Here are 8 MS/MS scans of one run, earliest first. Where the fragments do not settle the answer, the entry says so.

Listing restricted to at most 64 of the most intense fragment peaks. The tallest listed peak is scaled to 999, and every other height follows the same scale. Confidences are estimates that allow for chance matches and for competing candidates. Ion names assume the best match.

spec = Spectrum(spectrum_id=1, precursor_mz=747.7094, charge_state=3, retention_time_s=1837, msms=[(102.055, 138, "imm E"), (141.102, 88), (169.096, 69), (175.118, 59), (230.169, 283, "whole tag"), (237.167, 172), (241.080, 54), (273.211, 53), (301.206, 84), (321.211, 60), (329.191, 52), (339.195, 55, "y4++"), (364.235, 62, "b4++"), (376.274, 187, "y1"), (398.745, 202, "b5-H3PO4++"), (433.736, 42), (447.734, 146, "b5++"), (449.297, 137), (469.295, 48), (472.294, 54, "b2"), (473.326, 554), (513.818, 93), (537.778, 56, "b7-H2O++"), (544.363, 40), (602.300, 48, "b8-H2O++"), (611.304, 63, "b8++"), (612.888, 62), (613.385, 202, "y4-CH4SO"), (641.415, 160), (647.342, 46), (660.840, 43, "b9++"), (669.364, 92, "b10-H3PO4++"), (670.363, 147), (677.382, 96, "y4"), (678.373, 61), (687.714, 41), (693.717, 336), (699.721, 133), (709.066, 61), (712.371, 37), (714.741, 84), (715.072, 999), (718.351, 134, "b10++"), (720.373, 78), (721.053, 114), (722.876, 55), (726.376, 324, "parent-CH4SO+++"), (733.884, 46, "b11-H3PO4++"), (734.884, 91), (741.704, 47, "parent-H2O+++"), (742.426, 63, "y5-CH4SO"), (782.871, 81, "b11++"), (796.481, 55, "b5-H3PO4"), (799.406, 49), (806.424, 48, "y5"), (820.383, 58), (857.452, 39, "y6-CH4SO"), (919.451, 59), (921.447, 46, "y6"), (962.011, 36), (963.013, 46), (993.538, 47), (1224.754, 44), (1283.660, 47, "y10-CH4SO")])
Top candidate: (tmt)-LEVRS(ph)PTEVDEPGM(ox)K(tmt)
How sure: 0.90
Other candidates: none found
Mass error: -4.5 ppm; Share of listed intensity explained: 37%; Protein: [histone H3]-lysine(36) N-trimethyltransferase (setd2, F1QJI9); Organism: Danio rerio

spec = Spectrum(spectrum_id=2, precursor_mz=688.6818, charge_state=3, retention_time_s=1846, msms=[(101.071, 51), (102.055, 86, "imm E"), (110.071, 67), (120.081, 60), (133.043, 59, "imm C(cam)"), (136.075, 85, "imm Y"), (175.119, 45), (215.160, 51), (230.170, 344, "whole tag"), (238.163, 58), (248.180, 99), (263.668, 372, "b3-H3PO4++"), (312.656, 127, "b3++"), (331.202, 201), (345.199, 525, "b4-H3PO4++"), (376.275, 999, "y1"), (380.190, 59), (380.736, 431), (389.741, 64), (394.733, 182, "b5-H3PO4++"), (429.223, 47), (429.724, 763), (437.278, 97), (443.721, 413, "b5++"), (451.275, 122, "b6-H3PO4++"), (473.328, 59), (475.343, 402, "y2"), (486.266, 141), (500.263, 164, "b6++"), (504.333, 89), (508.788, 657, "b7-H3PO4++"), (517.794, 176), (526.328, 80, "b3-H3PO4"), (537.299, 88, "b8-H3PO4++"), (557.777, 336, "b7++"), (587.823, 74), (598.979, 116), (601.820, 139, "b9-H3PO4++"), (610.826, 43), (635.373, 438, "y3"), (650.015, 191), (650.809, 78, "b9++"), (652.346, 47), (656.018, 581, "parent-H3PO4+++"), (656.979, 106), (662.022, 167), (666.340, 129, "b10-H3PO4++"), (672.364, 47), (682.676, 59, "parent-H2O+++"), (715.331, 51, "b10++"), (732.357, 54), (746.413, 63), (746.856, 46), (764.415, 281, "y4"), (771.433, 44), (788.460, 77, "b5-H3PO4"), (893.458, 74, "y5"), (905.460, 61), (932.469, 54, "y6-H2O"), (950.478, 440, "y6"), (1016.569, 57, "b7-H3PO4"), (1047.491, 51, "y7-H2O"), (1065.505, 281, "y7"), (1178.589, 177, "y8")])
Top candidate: (tmt)-RAS(ph)YVIDGEEC(cam)VK(tmt)
How sure: 0.99
Other candidates: none found
Mass error: +3.5 ppm; Share of listed intensity explained: 69%

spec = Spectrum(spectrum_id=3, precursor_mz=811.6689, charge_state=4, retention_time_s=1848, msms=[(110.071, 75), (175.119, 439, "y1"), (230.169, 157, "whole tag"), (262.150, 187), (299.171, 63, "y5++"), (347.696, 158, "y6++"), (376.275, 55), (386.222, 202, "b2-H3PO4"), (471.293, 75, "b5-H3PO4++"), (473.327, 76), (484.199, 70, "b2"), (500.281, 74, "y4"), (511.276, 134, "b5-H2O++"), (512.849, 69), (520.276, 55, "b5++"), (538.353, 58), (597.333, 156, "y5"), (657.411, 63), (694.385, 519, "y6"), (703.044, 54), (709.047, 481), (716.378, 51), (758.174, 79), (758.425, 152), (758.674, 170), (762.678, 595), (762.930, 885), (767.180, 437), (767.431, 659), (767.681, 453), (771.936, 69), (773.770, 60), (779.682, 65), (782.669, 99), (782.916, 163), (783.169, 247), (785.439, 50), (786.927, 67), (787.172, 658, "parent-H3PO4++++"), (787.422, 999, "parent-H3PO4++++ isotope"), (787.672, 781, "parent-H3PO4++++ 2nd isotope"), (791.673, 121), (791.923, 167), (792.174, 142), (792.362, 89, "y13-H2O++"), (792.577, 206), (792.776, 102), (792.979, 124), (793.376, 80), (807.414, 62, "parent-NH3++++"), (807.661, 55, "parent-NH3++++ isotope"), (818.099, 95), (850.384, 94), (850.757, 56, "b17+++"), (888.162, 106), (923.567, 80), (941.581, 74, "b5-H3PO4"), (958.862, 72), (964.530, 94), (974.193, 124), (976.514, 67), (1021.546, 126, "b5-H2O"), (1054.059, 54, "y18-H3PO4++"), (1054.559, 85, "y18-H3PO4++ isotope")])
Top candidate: (tmt)-SS(ph)PK(tmt)TPPRRPIPIS(ph)EC(cam)QPPPIDR
How sure: 0.55
Other candidates: (tmt)-S(ph)SPK(tmt)TPPRRPIPIS(ph)EC(cam)QPPPIDR [0.20]; (tmt)-SS(ph)PK(tmt)T(ph)PPRRPIPISEC(cam)QPPPIDR [0.10]
Protein: GRB2-associated-binding protein 1 isoform X1 (gab1, A0A8M6YUV9); Organism: Danio rerio

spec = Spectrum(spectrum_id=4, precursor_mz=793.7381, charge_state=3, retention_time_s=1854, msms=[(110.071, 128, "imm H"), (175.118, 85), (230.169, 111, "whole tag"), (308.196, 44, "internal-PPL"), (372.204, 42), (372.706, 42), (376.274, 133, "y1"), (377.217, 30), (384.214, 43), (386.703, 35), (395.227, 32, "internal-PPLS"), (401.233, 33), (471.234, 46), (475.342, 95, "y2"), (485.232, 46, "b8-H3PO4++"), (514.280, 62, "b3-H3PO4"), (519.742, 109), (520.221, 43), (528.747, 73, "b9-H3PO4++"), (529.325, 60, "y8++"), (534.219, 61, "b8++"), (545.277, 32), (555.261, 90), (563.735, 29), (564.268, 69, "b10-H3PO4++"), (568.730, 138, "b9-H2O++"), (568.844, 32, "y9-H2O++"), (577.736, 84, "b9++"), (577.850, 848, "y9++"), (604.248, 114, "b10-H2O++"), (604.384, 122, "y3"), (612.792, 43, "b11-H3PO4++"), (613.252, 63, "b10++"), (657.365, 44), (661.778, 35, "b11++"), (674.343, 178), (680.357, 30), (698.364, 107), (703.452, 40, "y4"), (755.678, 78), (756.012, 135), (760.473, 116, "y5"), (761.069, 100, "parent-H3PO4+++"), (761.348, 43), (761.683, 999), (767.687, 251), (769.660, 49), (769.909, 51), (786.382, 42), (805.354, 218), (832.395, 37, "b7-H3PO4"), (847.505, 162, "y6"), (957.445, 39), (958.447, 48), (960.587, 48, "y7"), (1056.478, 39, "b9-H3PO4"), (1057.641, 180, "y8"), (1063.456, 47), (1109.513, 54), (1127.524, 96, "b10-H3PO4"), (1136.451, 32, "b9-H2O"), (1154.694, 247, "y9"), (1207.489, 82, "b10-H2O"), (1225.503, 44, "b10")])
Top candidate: (tmt)-TNS(ph)GSSSHSAPPLSGVEVK(tmt)
How sure: 0.35
Other candidates: (tmt)-TNSGS(ph)SSHSAPPLSGVEVK(tmt) [0.20]; (tmt)-TNSGSS(ph)SHSAPPLSGVEVK(tmt) [0.15]; (tmt)-TNSGSSS(ph)HSAPPLSGVEVK(tmt) [0.15]
Protein: Intermembrane lipid transfer protein VPS13D isoform X1 (vps13d, A0AB32TJB7); Organism: Danio rerio

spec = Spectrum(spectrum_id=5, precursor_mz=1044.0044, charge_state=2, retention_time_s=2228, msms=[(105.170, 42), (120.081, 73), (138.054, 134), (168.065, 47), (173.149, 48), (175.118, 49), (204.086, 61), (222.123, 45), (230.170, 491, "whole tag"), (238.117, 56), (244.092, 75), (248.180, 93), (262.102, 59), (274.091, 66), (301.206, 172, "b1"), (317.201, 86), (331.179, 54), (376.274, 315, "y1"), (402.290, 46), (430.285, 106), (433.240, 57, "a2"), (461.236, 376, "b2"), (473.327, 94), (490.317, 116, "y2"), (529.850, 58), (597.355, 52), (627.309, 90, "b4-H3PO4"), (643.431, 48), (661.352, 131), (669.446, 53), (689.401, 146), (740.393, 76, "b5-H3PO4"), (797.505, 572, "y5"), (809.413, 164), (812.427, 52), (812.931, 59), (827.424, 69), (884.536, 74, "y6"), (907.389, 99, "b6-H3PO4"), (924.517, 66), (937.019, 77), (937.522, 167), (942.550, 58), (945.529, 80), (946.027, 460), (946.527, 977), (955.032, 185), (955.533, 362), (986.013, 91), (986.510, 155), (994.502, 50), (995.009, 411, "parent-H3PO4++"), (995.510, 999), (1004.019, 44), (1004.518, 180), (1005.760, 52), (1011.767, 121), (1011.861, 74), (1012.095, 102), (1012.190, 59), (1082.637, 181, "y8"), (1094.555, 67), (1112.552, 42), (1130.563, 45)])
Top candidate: (tmt)-AC(cam)PS(ph)LS(ph)PTSPPINK(tmt)
How sure: 0.98
Other candidates: none found
Mass error: -1.6 ppm; Share of listed intensity explained: 32%; Protein: E3 SUMO-protein ligase PIAS1 isoform X1 (pias1b, A0AC58HWN9); Organism: Danio rerio

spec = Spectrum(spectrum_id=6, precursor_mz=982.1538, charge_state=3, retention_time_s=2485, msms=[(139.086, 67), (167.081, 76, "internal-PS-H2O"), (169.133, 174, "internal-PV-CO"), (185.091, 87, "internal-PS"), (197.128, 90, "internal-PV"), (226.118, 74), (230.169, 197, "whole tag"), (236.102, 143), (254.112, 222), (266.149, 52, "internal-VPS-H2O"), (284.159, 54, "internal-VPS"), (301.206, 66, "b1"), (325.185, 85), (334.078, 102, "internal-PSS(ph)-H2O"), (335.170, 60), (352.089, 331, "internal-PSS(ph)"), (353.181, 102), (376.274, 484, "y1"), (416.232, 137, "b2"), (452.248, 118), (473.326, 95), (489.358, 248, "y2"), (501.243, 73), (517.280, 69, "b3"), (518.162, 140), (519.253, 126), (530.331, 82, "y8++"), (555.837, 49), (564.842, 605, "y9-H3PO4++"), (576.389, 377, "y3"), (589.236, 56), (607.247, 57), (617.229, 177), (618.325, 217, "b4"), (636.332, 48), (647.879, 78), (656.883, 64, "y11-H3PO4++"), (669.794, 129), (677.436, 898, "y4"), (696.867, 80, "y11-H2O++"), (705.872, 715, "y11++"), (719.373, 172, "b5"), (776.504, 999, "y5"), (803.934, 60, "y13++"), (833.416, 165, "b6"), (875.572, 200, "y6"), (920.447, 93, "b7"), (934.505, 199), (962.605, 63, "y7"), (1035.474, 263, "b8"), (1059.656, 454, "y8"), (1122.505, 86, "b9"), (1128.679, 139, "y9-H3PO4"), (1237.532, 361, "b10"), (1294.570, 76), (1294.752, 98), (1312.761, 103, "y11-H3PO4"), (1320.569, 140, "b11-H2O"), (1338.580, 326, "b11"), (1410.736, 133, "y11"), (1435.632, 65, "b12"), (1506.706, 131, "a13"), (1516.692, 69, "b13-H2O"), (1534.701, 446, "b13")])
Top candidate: (tmt)-ADTTTNSDSDTPVPSS(ph)PSVVTSLK(tmt)
How sure: 0.95
Other candidates: none found
Mass error: +1.0 ppm; Share of listed intensity explained: 81%; Protein: Zcchc8 protein (zcchc8, A4IFX9); Organism: Danio rerio

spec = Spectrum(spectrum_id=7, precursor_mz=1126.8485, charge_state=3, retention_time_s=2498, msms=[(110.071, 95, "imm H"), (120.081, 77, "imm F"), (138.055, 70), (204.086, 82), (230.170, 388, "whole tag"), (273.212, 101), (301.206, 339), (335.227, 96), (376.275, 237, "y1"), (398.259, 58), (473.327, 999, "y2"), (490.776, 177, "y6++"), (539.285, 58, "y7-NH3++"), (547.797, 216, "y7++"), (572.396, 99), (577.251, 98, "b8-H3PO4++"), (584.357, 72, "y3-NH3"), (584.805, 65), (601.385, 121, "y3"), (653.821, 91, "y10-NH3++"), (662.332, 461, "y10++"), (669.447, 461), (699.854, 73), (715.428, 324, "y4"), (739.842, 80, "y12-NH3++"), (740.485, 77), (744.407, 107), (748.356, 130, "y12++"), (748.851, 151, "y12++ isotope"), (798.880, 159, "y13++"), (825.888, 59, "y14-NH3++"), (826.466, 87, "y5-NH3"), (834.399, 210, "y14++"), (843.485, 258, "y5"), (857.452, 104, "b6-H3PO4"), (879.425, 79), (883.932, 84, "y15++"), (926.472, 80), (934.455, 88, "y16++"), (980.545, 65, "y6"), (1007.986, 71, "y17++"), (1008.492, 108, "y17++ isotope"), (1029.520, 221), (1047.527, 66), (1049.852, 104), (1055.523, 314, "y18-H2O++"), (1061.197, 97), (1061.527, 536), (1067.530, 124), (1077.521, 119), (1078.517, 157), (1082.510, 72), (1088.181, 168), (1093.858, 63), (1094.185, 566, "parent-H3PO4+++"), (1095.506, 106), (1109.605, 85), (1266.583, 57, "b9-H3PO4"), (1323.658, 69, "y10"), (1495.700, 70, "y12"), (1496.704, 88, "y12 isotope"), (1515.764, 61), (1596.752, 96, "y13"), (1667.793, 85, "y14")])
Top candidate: (ac)-TS(ph)AESK(tmt)S(ph)ELFTVATGDGGDNHQNQPK(tmt)
How sure: 0.35
Other candidates: (ac)-T(ph)SAESK(tmt)S(ph)ELFTVATGDGGDNHQNQPK(tmt) [0.30]; (ac)-TSAES(ph)K(tmt)S(ph)ELFTVATGDGGDNHQNQPK(tmt) [0.20]
Protein: Aqp8a protein (aqp8a.1, Q66I64); Organism: Danio rerio

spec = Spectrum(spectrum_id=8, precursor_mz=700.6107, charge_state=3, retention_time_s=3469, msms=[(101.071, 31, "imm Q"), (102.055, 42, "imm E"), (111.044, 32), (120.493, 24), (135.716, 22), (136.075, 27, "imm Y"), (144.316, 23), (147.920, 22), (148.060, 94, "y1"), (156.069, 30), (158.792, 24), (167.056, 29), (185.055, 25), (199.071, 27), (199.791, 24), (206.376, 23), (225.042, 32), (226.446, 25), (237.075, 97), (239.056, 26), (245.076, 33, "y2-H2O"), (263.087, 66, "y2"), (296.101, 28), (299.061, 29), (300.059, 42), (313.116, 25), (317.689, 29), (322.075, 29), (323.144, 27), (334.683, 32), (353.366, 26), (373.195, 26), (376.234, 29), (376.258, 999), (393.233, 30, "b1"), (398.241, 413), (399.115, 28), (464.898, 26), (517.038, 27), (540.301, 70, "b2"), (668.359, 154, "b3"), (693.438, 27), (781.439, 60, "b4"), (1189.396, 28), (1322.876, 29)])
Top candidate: (tmt)-YFQISQDDEES(ph)DADE
How sure: 0.60
Other candidates: (tmt)-YFQIS(ph)QDDEESDADE [0.30]
Protein: Large ribosomal subunit protein eL22 (rpl22l1, Q0VFW0); Organism: Danio rerio

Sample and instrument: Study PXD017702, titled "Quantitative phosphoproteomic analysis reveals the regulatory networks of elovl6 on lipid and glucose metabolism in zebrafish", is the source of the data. The biological material was derived from Danio rerio. Sample details: material: liver; extract: IMAC phosphopeptide enrichment; tmt mix: wild type and elovl6 knockout livers. Proteolytic enzyme: trypsin. Instrument used: Q Exactive Plus. Fragmentation used: HCD.